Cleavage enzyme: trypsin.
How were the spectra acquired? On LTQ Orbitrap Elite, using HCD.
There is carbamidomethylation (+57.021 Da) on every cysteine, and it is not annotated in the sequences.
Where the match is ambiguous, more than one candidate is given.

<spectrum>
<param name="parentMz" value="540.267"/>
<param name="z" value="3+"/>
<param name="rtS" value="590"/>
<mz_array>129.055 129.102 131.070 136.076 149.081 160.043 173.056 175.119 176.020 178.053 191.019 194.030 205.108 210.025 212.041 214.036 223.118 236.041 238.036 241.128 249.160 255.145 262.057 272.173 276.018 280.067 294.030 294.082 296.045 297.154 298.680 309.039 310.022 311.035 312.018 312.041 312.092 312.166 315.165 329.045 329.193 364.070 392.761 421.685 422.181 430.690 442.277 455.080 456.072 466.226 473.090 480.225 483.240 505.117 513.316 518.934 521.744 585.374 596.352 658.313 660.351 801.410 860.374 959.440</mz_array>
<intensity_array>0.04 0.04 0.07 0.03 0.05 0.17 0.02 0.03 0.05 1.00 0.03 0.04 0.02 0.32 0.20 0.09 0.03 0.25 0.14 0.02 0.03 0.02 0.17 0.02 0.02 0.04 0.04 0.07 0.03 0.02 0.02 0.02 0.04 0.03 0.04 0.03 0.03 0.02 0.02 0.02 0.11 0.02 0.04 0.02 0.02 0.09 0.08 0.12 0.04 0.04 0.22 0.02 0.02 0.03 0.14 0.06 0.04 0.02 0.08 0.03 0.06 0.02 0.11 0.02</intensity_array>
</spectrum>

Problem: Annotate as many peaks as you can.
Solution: 175.119 y1, 255.145 y2-NH3, 272.173 y2, 312.166 y3-NH3, 329.193 y3, 421.685 b7-H2O++, 422.181 b7-NH3++, 430.690 b7++, 442.277 y4, 480.225 b8++, 513.316 y5, 518.934 precursor-CH4SO+++, 596.352 y6-CH4SO, 658.313 b5, 660.351 y6, 860.374 b7, 959.440 b8

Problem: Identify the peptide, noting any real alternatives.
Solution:
- KREEDSDVM[+15.9949]ALGPR - very high

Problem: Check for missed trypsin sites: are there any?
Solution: 2, after K1 and R2.

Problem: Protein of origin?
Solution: Inositol 1,4,5-trisphosphate-gated calcium channel ITPR2 (Itpr2, Q9Z329), residues 1836 to 1849.